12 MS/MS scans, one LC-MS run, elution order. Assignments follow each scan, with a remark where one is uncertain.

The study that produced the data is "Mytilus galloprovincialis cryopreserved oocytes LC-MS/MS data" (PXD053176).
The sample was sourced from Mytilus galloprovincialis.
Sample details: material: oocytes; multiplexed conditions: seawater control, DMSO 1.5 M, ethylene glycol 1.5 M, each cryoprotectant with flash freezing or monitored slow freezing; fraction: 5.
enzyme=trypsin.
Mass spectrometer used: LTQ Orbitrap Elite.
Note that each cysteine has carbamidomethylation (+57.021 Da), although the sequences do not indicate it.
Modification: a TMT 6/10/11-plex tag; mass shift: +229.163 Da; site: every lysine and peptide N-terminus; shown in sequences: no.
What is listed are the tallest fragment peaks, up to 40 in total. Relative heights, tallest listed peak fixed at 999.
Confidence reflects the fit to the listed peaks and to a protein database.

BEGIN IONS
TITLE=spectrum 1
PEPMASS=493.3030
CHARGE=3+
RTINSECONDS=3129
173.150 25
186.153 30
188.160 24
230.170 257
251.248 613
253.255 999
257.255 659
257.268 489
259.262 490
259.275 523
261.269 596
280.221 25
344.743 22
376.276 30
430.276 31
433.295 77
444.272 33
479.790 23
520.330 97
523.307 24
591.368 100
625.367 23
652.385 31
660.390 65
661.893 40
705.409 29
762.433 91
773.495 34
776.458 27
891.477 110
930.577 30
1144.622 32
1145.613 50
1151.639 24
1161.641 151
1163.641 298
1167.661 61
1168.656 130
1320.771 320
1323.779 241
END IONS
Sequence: KEGNASGK
Certainty: probable, 90%
Residues whose order the peaks leave open: none
Fragment matches: [(230.170, "tag ion"), (376.276, "y1"), (433.295, "y2"), (444.272, "b4++"), (479.790, "b5++"), (520.330, "y3"), (523.307, "b6++"), (591.368, "y4"), (705.409, "y5"), (762.433, "y6"), (773.495, "b3"), (891.477, "y7")]

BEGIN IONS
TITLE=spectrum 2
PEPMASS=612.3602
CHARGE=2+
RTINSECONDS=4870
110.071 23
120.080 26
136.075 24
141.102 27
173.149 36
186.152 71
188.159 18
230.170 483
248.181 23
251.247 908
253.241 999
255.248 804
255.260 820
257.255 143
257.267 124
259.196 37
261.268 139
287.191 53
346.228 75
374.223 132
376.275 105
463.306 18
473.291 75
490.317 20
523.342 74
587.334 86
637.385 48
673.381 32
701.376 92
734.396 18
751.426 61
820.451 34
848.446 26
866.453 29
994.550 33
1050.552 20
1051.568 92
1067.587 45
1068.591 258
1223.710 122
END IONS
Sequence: GSVNNFK
Certainty: probable, 90%
Residues whose order the peaks leave open: none
Fragment matches: [(120.080, "immonium F"), (230.170, "tag ion"), (259.196, "a1"), (287.191, "b1"), (346.228, "a2"), (374.223, "b2"), (376.275, "y1"), (473.291, "b3"), (523.342, "y2"), (587.334, "b4"), (637.385, "y3"), (673.381, "a5"), (701.376, "b5"), (734.396, "y4-NH3"), (751.426, "y4"), (820.451, "a6"), (848.446, "b6"), (1223.710, "precursor")]

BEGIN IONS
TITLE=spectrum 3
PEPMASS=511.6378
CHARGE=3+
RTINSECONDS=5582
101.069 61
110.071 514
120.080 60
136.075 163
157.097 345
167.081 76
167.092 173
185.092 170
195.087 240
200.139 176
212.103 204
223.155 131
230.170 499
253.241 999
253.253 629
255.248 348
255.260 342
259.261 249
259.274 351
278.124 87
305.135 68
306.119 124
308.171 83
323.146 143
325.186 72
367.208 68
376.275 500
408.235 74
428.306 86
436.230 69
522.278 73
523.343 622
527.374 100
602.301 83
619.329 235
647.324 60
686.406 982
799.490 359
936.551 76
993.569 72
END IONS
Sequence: VVVVGDQSSGK
Certainty: probable, 90%
Residues whose order the peaks leave open: V1-V2, V4-G10
Fragment matches: [(101.069, "immonium Q"), (230.170, "tag ion"), (376.275, "y1"), (428.306, "b2"), (527.374, "b3")]

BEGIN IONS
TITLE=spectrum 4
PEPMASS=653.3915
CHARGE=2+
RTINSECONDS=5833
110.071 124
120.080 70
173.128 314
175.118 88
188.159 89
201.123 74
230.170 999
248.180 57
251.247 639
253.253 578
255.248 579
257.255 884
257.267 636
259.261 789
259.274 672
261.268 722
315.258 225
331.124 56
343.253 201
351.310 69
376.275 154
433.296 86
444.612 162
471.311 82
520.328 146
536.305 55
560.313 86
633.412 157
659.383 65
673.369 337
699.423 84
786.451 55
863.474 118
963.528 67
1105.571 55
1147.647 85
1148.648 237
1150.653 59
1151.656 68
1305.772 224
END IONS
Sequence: LTNDLSGK
Certainty: probable, 90%
Residues whose order the peaks leave open: T2-D4
Fragment matches: [(230.170, "tag ion"), (315.258, "a1"), (343.253, "b1"), (376.275, "y1"), (433.296, "y2"), (520.328, "y3"), (633.412, "y4"), (673.369, "b4"), (786.451, "b5"), (963.528, "y7"), (1305.772, "precursor")]

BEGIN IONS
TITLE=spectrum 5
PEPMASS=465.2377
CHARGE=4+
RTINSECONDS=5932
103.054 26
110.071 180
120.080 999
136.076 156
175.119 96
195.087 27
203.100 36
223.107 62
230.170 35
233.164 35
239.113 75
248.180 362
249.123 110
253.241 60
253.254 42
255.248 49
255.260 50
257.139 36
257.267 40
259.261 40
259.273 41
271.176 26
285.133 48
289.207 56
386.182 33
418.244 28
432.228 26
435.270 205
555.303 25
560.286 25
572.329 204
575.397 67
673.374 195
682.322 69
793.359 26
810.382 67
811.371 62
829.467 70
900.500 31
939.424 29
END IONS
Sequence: FESYSDAGVTHFLR
Certainty: probable, 90%
Residues whose order the peaks leave open: F1-D6, G8-V9, F12-L13
Fragment matches: [(110.071, "immonium H"), (120.080, "immonium F"), (136.076, "immonium Y"), (175.119, "y1"), (230.170, "tag ion"), (239.113, "TH internal"), (257.139, "HF-CO internal"), (271.176, "y2-NH3"), (285.133, "HF internal"), (386.182, "THF internal"), (418.244, "y3-NH3"), (435.270, "y3"), (555.303, "y4-NH3"), (572.329, "y4"), (673.374, "y5"), (829.467, "y7"), (900.500, "y8")]

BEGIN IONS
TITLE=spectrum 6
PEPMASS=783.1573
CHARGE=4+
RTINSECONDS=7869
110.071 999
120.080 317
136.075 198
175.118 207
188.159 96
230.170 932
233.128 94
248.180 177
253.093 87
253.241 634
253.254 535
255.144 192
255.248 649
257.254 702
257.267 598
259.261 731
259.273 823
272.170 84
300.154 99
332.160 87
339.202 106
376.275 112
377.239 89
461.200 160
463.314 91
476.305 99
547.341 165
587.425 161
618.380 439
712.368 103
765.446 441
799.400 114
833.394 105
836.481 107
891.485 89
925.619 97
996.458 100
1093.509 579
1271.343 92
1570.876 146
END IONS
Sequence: KPLQLSQDSDLDHTPYAEVMMPR
Certainty: probable, 90%
Residues whose order the peaks leave open: P2-Q4, L5-D10, L11-T14, A17-M21
Fragment matches: [(110.071, "immonium H"), (136.075, "immonium Y"), (175.118, "y1"), (230.170, "tag ion"), (255.144, "y2-NH3"), (272.170, "y2"), (300.154, "AEV internal"), (332.160, "PYA internal"), (339.202, "PLQ internal"), (461.200, "PYAE internal"), (463.314, "b4++"), (587.425, "b1"), (833.394, "y7"), (891.485, "b12-NH3++"), (925.619, "b4"), (996.458, "y8"), (1093.509, "y9"), (1570.876, "b10")]
Looks chimeric with: FVAAFAQANEGDVSPNTAGPR (3+, m/z 783.40): b2 476.305, b3 547.341, b4 618.380, y7 712.368, b5 765.446, y8 799.400, b6 836.481

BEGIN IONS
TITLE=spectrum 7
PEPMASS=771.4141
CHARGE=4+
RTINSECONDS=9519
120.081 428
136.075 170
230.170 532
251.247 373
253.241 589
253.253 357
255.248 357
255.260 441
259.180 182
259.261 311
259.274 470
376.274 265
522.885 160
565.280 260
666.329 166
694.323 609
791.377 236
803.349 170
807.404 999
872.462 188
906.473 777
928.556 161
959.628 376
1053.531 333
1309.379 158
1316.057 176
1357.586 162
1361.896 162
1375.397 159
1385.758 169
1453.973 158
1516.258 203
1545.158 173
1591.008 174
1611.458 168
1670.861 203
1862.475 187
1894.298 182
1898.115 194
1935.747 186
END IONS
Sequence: GYDELVFPPMYDEAGPLPEKK
Certainty: probable, 90%
Residues whose order the peaks leave open: G1-D3, P8-L17, P18-K20
Fragment matches: [(120.081, "immonium F"), (136.075, "immonium Y"), (230.170, "tag ion"), (376.274, "y1"), (565.280, "b3"), (666.329, "a4"), (694.323, "b4"), (807.404, "b5"), (906.473, "b6"), (959.628, "y4"), (1053.531, "b7")]

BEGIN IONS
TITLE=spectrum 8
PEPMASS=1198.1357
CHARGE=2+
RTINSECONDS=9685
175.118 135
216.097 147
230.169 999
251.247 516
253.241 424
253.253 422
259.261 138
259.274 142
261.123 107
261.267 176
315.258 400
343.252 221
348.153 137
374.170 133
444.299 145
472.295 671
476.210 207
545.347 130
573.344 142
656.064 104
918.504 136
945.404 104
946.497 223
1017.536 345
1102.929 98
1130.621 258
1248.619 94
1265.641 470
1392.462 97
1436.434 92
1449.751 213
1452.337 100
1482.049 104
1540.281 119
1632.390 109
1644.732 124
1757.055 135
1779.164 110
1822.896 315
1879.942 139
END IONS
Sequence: IETPFEAIPYSQITVSSQR
Certainty: probable, 90%
Residues whose order the peaks leave open: P4-E6, P9-S11, Q12-Q18
Fragment matches: [(175.118, "y1"), (216.097, "SQ internal"), (230.169, "tag ion"), (261.123, "PY internal"), (315.258, "a1"), (343.252, "b1"), (348.153, "FEA internal"), (374.170, "PFE internal"), (444.299, "a2"), (472.295, "b2"), (476.210, "PYSQ internal"), (545.347, "a3"), (573.344, "b3"), (918.504, "y8"), (946.497, "b6"), (1017.536, "b7"), (1130.621, "b8"), (1248.619, "y11-NH3"), (1265.641, "y11"), (1449.751, "y13"), (1822.896, "y16")]

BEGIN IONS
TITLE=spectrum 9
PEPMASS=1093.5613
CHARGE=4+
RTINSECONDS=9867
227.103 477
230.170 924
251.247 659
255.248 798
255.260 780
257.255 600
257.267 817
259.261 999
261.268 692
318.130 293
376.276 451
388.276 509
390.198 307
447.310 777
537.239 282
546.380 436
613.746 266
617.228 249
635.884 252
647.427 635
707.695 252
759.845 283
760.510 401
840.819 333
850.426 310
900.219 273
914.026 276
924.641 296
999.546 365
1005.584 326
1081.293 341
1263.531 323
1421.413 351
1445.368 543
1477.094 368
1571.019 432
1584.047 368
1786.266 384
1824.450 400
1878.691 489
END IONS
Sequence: CIGDELDKNENIQSLCSQVSPEATTDTFLTVAK
Certainty: possible, 60%
Fragment matches: [(230.170, "tag ion"), (376.276, "y1"), (390.198, "b1"), (447.310, "y2"), (546.380, "y3"), (647.427, "y4"), (760.510, "y5")]

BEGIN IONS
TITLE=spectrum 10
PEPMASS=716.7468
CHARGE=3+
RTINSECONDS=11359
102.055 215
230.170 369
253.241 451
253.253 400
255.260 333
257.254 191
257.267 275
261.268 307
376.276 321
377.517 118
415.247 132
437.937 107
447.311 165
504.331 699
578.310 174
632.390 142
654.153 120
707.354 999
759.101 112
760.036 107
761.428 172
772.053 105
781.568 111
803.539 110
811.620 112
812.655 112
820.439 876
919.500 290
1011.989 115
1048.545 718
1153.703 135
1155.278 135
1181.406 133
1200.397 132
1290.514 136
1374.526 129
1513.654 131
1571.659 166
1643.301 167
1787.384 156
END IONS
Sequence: GQYEIVELLLEQGAK
Certainty: confident, 99%
Residues whose order the peaks leave open: G1-Q2
Fragment matches: [(102.055, "immonium E"), (230.170, "tag ion"), (376.276, "y1"), (415.247, "b2"), (447.311, "y2"), (504.331, "y3"), (578.310, "b3"), (632.390, "y4"), (707.354, "b4"), (761.428, "y5"), (820.439, "b5"), (919.500, "b6"), (1048.545, "b7")]

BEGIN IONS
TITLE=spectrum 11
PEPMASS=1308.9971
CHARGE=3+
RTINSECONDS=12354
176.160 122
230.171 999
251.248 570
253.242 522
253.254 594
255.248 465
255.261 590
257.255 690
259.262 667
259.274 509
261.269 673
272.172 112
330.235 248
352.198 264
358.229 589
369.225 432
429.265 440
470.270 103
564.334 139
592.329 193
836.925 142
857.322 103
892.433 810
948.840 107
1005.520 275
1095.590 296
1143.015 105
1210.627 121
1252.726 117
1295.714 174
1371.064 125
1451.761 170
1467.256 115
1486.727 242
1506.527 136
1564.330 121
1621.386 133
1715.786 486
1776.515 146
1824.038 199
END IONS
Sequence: QAYGQDLIEELKGELGGDFEDVCVAM(+15.99)LTPPR
Certainty: probable, 90%
Residues whose order the peaks leave open: G4-D6, I8-L27, P30-R31
Fragment matches: [(230.171, "tag ion"), (272.172, "y2"), (330.235, "a1"), (352.198, "y3-NH3"), (358.229, "b1"), (369.225, "y3"), (429.265, "b2"), (470.270, "y4"), (564.334, "a3"), (592.329, "b3"), (892.433, "b6"), (1005.520, "b7"), (1210.627, "y11-CH4SO"), (1486.727, "y13-CH4SO")]

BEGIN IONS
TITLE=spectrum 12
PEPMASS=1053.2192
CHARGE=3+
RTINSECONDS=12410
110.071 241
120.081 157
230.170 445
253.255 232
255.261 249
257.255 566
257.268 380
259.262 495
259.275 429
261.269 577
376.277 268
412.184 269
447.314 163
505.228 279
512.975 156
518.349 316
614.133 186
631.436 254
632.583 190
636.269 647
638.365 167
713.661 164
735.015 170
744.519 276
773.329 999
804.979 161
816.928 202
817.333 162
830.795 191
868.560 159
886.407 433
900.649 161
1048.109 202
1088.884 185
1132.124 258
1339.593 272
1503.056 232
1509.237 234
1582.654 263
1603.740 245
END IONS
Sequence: CDMHIFQSINAPAQDIVDELLAAK
Certainty: probable, 90%
Residues whose order the peaks leave open: C1-D2, F6-E19
Fragment matches: [(110.071, "immonium H"), (120.081, "immonium F"), (230.170, "tag ion"), (376.277, "y1"), (412.184, "PAQD internal"), (447.314, "y2"), (505.228, "b2"), (518.349, "y3"), (631.436, "y4"), (636.269, "b3"), (744.519, "y5"), (773.329, "b4"), (886.407, "b5")]